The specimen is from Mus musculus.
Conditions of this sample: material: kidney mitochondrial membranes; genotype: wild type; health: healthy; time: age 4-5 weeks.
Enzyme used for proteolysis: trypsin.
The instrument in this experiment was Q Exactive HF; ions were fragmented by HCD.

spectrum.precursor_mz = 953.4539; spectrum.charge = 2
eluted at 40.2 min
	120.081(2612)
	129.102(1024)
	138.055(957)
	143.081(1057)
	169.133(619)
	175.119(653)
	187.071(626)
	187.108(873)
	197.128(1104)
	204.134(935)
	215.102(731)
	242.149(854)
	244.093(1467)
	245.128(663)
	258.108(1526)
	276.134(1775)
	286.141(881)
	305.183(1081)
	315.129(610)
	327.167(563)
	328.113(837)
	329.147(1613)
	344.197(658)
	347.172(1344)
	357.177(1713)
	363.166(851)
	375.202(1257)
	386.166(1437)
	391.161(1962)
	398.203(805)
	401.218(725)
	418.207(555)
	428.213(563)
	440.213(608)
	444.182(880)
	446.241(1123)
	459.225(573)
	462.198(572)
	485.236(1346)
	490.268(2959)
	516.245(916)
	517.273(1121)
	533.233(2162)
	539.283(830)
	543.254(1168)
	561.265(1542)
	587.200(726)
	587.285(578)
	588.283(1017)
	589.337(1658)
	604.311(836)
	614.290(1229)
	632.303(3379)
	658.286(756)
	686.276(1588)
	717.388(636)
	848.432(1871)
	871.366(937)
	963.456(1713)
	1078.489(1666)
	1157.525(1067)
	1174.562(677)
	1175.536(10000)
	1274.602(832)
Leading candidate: AAVDAGFVPN[Deamidated]DMQVGQTGK
How sure: near certain
Calculated monoisotopic mass: 1904.8938 Da; Share of listed intensity explained: 65%; Bonds covered: 15 of 18; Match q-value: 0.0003; Source protein: Electron transfer flavoprotein subunit alpha, mitochondrial (Etfa, Q99LC5); Residues: 250-268; Species: Mus musculus; Residues the ladder does not order: G15-Q16, G18-K19
Labelled peaks:
immonium F	120.08
y1-H2O	129.10
b2	143.08
internal VP-CO	169.13
internal DA	187.07
y2-NH3	187.11
internal VP	197.13
y2	204.13
internal VD	215.10
b3	242.15
internal DAG	244.09
internal AGF	276.13
internal AVD	286.14
y3	305.18
internal PN[Deamidated]D	328.11
internal FVP	344.20
b4	357.18
internal AGFV	375.20
internal DAGF	391.16
internal GFVP	401.22
b5	428.21
internal FVPN[Deamidated]	459.23
b6	485.24
y5	490.27
y6	589.34
a7	604.31
b7-H2O	614.29
b7	632.30
y7	717.39
y8	848.43
y9	963.46
y10	1078.49
y11-H2O	1157.53
y11	1175.54
y12	1274.60